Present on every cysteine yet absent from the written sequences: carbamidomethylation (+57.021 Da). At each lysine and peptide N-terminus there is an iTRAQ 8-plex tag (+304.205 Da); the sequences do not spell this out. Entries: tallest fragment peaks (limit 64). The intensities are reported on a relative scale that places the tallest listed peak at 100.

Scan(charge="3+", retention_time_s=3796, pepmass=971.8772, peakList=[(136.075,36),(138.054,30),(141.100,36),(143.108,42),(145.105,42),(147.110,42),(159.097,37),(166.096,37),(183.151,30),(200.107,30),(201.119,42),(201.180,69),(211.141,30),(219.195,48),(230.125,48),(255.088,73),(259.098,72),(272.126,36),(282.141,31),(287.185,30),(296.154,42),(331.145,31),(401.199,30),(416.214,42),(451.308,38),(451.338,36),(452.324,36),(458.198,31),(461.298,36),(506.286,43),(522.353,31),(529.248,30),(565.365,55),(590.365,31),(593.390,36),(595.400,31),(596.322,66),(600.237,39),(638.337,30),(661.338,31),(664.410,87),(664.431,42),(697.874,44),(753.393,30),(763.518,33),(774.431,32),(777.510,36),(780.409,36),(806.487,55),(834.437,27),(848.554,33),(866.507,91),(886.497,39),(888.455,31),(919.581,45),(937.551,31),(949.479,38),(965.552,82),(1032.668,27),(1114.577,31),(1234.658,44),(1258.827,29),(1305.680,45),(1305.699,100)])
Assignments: 136.075: immonium Y; 401.199: internal EAIS; 461.298: b2; 522.353: y2; 593.390: y3; 664.431: y4; 753.393: b4; 777.510: y5; 848.554: y6; 866.507: b5; 919.581: y7; 965.552: b6; 1234.658: b9-H2O; 1305.699: b10-H2O
Top candidate: GVEYLVEASAAEAEAISAALAAAK (prob. 90%)
Mods: only the fixed ones
Molecular formula: C115[13C]14H213N31[15N]2O42
Monoisotopic mass: 2912.5956 Da
Error: +4.9 ppm
Share of listed intensity explained: 25%
Bond coverage: 10 of 23
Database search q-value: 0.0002
Observed mass: 2912.610 Da
Order not fixed by the main ion series: G1-V2, E3-Y4, E7-S17, A23-K24

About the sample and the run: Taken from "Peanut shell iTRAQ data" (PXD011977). Species of origin: Arachis hypogaea. Sample details: run type: fraction series; material: shell; extract: high-pH reversed-phase peptide fraction; itraq channels: mixed treatment conditions. The digesting enzyme was trypsin. What were the spectra measured on? TripleTOF 5600.